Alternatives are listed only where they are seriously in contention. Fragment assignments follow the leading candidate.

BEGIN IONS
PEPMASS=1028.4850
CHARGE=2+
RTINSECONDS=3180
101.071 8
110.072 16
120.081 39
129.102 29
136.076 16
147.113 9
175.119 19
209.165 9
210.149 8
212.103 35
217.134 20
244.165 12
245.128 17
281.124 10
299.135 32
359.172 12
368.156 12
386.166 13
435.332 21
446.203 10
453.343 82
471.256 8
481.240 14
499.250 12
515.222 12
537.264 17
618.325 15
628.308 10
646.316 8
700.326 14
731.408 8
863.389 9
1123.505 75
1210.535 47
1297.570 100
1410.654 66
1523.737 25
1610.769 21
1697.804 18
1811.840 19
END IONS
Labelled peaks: y1 +R at 175.119, y5 at 537.264, y6 +Y at 700.326, y7 +Y at 863.389, y9 +PY at 1123.505, y10 +S at 1210.535, y11 +S at 1297.570, y12 +L at 1410.654, y13 +L at 1523.737, y14 +S at 1610.769, y15 +S at 1697.804, y16 +N at 1811.840, b2 +FP at 245.128, b3 +N at 359.172, b4 +S at 446.203, b6 +SL at 646.316, b5-18 at 515.222, b6-18 at 628.308, a2 at 217.134, a6 at 618.325, int(PN) at 212.103, int(PNS-18) at 281.124, int(PNS) at 299.135, int(PNSS) at 386.166, int(PNSSL) at 499.250, Imm-F at 120.081, Imm-Y at 136.076
Likeliest peptide: FPNSSLLSSPYYYSSTSR, probability 99%
PTMs: none; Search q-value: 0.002; Protein: Paired box protein Pax-8 (PAX8, Q06710); Position in protein: 419-436; Species: Homo sapiens; Neutral mass: 2054.955 Da; Stretches of unproven order: F1-P2, P10-Y11, S14-S17

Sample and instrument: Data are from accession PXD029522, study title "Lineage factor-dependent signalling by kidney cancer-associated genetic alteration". This one is from Homo sapiens. Digested with trypsin. Instrument: Q Exactive; fragmentation: HCD.